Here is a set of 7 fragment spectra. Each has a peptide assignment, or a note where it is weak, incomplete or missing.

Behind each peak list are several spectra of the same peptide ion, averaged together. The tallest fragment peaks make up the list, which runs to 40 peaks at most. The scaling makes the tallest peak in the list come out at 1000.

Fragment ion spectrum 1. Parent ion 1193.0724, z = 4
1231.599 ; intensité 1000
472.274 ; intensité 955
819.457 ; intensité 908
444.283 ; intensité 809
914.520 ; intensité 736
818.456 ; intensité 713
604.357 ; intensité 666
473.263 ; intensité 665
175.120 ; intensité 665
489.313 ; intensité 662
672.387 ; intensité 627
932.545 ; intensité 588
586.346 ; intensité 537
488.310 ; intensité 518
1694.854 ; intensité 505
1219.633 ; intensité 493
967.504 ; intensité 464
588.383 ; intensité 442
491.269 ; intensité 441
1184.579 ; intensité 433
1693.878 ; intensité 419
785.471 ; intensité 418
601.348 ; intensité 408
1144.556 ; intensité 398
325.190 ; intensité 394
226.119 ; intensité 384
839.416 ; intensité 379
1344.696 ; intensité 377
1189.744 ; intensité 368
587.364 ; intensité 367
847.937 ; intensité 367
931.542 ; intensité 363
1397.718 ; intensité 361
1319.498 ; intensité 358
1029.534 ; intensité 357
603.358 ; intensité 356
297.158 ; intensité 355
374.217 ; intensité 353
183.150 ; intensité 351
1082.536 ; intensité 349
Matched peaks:
y1: 175.12
y14 M+1: 1694.85
y22²⁺: 1219.63
y7: 967.50
y14: 1693.88
b2-NH3: 226.12
y6: 839.42
y24²⁺: 1344.70
y11: 1397.72
y8: 1082.54
Candidates:
  KNDNC[+57.0215]IIVC[+57.0215]SIENFDAMGIHTGDSITVAPAQTLTDKEYQIMR, probability 60%

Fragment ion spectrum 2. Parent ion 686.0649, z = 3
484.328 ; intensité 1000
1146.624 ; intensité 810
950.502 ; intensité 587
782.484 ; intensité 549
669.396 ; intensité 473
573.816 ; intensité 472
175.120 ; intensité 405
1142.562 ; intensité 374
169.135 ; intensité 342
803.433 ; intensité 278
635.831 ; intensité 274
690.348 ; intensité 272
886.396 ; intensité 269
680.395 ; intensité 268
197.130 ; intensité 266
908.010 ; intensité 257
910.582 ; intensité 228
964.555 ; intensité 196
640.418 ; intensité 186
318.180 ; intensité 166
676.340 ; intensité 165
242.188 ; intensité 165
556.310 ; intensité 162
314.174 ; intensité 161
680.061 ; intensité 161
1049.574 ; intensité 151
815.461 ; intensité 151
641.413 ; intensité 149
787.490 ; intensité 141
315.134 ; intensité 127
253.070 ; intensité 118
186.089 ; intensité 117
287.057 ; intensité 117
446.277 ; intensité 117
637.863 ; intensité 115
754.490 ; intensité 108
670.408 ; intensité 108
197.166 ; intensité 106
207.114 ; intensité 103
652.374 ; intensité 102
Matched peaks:
y10: 1146.62
y8: 950.50
b7: 782.48
b6: 669.40
y10²⁺: 573.82
internal PV-CO: 169.14
y7: 803.43
y6: 690.35
parent-NH3³⁺: 680.40
internal PV: 197.13
y16²⁺: 908.01
b8: 910.58
y17²⁺: 964.56
y3: 318.18
b2: 242.19
b5: 556.31
internal AEI: 314.17
parent-H2O³⁺: 680.06
y9: 1049.57
internal NAE: 315.13
internal NA: 186.09
y4: 446.28
y11²⁺: 637.86
a7: 754.49
b6 M+1: 670.41
b6-NH3: 652.37
Candidates:
  KLNAEIIKPVFLDEKNGK, probability 99%
Elemental formula: C94H158N24O27 | Calculated monoisotopic mass: 2055.1728 Da | Intensity explained: 66% | Bonds covered: 12 of 17

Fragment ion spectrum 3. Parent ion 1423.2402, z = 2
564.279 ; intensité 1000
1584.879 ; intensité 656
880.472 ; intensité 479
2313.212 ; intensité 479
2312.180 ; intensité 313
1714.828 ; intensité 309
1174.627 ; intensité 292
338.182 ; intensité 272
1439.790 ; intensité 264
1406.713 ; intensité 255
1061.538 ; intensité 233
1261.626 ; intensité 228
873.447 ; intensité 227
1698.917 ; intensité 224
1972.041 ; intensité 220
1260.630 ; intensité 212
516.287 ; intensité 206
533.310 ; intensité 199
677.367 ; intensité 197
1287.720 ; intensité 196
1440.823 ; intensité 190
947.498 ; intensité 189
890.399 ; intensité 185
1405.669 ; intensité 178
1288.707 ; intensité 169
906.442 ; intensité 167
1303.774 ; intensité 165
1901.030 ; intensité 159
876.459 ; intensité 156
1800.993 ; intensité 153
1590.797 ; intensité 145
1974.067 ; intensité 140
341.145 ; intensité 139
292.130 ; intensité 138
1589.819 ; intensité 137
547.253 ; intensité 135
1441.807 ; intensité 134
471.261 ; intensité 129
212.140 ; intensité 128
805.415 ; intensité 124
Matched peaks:
y4: 564.28
y14: 1584.88
y21: 2313.21
y10: 1174.63
y2: 338.18
y9: 1061.54
b11: 1261.63
b7: 873.45
b4-NH3: 516.29
b4: 533.31
y5: 677.37
y11: 1287.72
y8: 947.50
y11 M+1: 1288.71
y7: 876.46
internal PQD: 341.15
internal YQ: 292.13
y4-NH3: 547.25
y6: 805.42
Candidates:
  KLYQPQDATTN[+0.9840]PSLILNAAQIPEYR, probability 98%
Elemental formula: C127H201N33O41 | Calculated monoisotopic mass: 2844.4658 Da | Intensity explained: 55% | Bonds covered: 12 of 24

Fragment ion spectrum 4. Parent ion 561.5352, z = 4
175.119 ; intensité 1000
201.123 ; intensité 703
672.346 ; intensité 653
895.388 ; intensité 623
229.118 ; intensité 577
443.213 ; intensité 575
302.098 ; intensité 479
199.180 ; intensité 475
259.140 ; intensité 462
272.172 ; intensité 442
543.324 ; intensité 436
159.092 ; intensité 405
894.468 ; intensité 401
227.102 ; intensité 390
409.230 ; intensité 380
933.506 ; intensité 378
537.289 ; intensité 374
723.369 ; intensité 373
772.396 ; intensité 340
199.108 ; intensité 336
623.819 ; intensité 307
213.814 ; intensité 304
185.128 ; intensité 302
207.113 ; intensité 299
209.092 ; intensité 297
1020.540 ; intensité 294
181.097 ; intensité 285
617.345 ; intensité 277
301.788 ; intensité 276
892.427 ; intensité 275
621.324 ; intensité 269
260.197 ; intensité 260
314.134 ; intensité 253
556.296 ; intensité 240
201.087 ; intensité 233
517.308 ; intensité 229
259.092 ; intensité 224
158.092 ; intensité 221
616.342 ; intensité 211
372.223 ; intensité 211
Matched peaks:
b4: 443.21
b2: 185.13
y2: 260.20
b5: 556.30
Candidates:
  LAEEIIYGPEHVSTGASNDIK, probability 90%
Elemental formula: C98H155N25O35 | Calculated monoisotopic mass: 2242.1117 Da | Intensity explained: 9% | Bonds covered: 4 of 20

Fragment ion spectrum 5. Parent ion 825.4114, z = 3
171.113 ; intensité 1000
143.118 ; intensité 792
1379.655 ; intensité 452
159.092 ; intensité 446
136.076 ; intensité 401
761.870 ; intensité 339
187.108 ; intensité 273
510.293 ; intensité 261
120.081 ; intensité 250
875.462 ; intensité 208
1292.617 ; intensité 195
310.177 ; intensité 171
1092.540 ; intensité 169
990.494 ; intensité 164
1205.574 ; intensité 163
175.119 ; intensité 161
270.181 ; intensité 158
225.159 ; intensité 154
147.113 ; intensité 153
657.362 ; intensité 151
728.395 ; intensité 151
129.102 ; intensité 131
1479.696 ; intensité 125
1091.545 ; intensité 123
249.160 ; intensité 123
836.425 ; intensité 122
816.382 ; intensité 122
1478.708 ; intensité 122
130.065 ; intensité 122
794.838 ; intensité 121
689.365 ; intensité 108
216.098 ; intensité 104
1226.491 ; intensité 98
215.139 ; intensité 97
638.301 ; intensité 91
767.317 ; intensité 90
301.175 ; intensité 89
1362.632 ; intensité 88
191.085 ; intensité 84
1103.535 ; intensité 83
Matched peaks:
y12: 1379.66
imm. Y: 136.08
y4: 510.29
imm. F: 120.08
y7: 875.46
y11: 1292.62
y2: 310.18
y8: 990.49
y10: 1205.57
y1: 147.11
y5: 657.36
y6: 728.40
y1-H2O: 129.10
y9: 1091.55
b5-H2O²⁺: 249.16
y11-NH3²⁺: 638.30
y12-NH3: 1362.63
Candidates:
  KVTSVDGHSLASSNTDFAFSLYK, probability 99%
Elemental formula: C110H168N28O37 | Calculated monoisotopic mass: 2473.2125 Da | Intensity explained: 40% | Bonds covered: 11 of 22

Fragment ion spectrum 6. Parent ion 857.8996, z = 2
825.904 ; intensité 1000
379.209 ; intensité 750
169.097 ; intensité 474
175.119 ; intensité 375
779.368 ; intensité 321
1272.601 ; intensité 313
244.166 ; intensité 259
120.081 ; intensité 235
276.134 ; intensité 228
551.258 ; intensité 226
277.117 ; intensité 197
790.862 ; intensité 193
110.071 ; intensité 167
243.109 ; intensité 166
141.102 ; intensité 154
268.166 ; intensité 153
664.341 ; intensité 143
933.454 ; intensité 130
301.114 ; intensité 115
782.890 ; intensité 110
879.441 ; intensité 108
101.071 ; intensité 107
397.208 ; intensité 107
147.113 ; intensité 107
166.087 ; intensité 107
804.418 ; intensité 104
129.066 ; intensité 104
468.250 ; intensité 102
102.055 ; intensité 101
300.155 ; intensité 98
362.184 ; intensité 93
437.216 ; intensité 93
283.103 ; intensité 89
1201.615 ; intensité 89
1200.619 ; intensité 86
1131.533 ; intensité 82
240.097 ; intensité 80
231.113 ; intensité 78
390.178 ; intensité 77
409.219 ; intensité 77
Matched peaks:
b7: 779.37
imm. F: 120.08
y2-H2O: 276.13
b5: 551.26
y2-NH3: 277.12
imm. H: 110.07
b6: 664.34
imm. Q: 101.07
y1: 166.09
imm. E: 102.06
b3: 300.16
b4: 437.22
a4: 409.22
Candidates:
  LGEHNIDVLEGN[+0.9840]EQF, probability 90%
Elemental formula: C74H111N19O28 | Calculated monoisotopic mass: 1713.7846 Da | Intensity explained: 28% | Bonds covered: 6 of 14

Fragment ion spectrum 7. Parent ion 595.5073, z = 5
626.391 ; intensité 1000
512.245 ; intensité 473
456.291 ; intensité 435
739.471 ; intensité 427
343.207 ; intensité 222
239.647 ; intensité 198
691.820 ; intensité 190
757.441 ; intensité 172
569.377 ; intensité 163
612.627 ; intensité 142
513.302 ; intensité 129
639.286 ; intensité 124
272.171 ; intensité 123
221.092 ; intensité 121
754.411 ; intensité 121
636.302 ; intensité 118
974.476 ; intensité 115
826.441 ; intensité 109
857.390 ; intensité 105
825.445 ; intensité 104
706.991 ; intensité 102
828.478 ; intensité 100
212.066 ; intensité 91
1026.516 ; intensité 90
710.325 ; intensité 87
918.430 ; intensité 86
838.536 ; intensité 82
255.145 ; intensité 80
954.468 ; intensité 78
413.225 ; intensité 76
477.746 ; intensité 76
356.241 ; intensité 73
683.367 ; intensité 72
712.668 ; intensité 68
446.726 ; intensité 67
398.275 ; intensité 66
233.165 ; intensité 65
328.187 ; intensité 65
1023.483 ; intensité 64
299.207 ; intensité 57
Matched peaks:
b6: 626.39
y8²⁺: 512.25
b7: 739.47
y3²⁺: 239.65
y11²⁺: 691.82
y17³⁺: 612.63
b5: 513.30
y18³⁺: 636.30
y17²⁺: 918.43
b8: 838.54
y20³⁺: 712.67
y7²⁺: 446.73
b4: 398.28
internal VDI: 328.19
y8: 1023.48
b3: 299.21
Candidates:
  LGKVDILVNN[+0.9840]AGGGGPKPFDMPMADFRR, probability 50%
  LGKVDILVN[+0.9840]NAGGGGPKPFDMPMADFRR, probability 40%
Localization is not certain.

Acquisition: Sample species: Escherichia coli. Fragmented using HCD.